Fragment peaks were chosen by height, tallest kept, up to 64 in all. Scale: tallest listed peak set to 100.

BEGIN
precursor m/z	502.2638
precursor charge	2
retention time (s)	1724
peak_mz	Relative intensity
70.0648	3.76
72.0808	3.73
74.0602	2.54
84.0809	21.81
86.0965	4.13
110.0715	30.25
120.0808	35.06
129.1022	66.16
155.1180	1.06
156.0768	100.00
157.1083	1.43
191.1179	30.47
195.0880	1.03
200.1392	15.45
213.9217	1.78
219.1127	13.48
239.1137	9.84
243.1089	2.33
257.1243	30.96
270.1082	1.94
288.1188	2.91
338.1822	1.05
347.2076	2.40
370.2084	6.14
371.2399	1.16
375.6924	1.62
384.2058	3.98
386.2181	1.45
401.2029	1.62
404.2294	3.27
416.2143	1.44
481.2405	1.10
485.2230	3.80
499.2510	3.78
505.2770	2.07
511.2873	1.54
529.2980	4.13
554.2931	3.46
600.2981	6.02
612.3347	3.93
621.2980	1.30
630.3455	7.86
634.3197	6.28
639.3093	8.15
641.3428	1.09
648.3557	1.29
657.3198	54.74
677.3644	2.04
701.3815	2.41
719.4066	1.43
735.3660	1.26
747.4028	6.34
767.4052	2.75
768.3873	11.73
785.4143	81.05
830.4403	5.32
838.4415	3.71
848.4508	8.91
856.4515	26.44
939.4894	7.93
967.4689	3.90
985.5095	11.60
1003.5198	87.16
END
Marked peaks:
* 156.0768 = y1 +H
* 257.1243 = y2 +T
* 370.2084 = y3 +I
* 499.2510 = y4 +E
* 600.2981 = y5 +T
* 657.3198 = y6 +G
* 785.4143 = y7 +K
* 856.4515 = y8 +A
* 219.1127 = b2 +FA
* 347.2076 = b3 +K
* 404.2294 = b4 +G
* 505.2770 = b5 +T
* 634.3197 = b6 +E
* 747.4028 = b7 +I
* 848.4508 = b8 +T
* 239.1137 = y2-H2O
* 481.2405 = y4-H2O
* 639.3093 = y6-H2O
* 767.4052 = y7-H2O
* 768.3873 = y7-NH3
* 384.2058 = y7-H2O²⁺
* 838.4415 = y8-H2O
* 386.2181 = b4-H2O
* 830.4403 = b8-H2O
* 416.2143 = b8-NH3²⁺
* 191.1179 = a2
* 719.4066 = a7
* 1003.5198 = prec
* 200.1392 = int. AK
* 270.1082 = int. GTE-H2O
* 288.1188 = int. GTE
* 401.2029 = int. GTEI
* 74.0602 = imm T
* 84.0809 = imm K-NH3
* 86.0965 = imm L/I
* 110.0715 = imm H
* 120.0808 = imm F
Candidates, best first:
#1 FAKGTEITH (0.99)
Modified residues: none; Formula: C45H70N12O14; Theoretical neutral mass: 1002.5134 Da; Precursor error: -0.4 ppm; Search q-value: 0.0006; Order not fixed by the main ion series: none

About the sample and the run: Organisms in this study: Homo sapiens and Human immunodeficiency virus 1. Recorded for this sample: strain: CD4.221-C*12:02; material: B lymphoblastoid cells; treatment: HIV-1 NL4-3 PolV472A infection; genotype: virus Pol V472A mutant; time: 3 days post infection; extract: HLA class I peptides (W6/32 immunoprecipitation); fraction: odd fraction pool. Take into account that no protease digestion was applied to these peptides. The measurements were made on Q Exactive HF.